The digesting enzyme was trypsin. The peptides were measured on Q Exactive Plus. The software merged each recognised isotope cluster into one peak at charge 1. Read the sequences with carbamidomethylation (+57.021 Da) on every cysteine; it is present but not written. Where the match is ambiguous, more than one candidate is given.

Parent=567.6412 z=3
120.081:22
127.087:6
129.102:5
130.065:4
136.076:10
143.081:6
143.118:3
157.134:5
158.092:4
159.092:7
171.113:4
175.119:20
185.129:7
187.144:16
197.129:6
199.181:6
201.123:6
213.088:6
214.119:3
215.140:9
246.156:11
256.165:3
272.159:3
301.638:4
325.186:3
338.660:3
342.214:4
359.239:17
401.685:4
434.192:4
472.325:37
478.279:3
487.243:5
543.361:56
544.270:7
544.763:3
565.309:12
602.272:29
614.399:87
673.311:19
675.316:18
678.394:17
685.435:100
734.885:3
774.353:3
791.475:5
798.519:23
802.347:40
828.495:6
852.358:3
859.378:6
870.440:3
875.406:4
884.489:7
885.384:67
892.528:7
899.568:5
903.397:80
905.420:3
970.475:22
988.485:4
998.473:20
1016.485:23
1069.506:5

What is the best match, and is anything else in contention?
  RLGCDAETLAAALLAR [confident, 99%]

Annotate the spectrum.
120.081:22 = ?
127.087:6 = b2-NH3^2
129.102:5 = ?
130.065:4 = ?
136.076:10 = ?
143.081:6 = AA internal
143.118:3 = LG-CO internal
157.134:5 = LA-CO internal
158.092:4 = y1-NH3
159.092:7 = ?
171.113:4 = LG internal
175.119:20 = y1
185.129:7 = LA internal
187.144:16 = TL-CO internal
197.129:6 = TL-H2O internal
199.181:6 = ?
201.123:6 = ?
213.088:6 = ?
214.119:3 = AAA internal
215.140:9 = TL internal
246.156:11 = y2
256.165:3 = LAA internal
272.159:3 = ?
301.638:4 = b5^2
325.186:3 = ?
338.660:3 = ?
342.214:4 = y3-NH3
359.239:17 = y3
401.685:4 = ?
434.192:4 = ?
472.325:37 = y4
478.279:3 = ?
487.243:5 = b4
543.361:56 = y5
544.270:7 = ?
544.763:3 = ?
565.309:12 = ?
602.272:29 = b5
614.399:87 = y6
673.311:19 = b6
675.316:18 = ?
678.394:17 = ?
685.435:100 = y7
734.885:3 = ?
774.353:3 = a7
791.475:5 = ?
798.519:23 = y8
802.347:40 = b7
828.495:6 = ?
852.358:3 = ?
859.378:6 = ?
870.440:3 = ?
875.406:4 = a8
884.489:7 = ?
885.384:67 = b8-H2O
892.528:7 = ?
899.568:5 = y9
903.397:80 = b8
905.420:3 = ?
970.475:22 = ?
988.485:4 = a9
998.473:20 = b9-H2O
1016.485:23 = b9
1069.506:5 = b10-H2O

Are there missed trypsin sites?
The enzyme failed to cut after R1, giving a count of 1.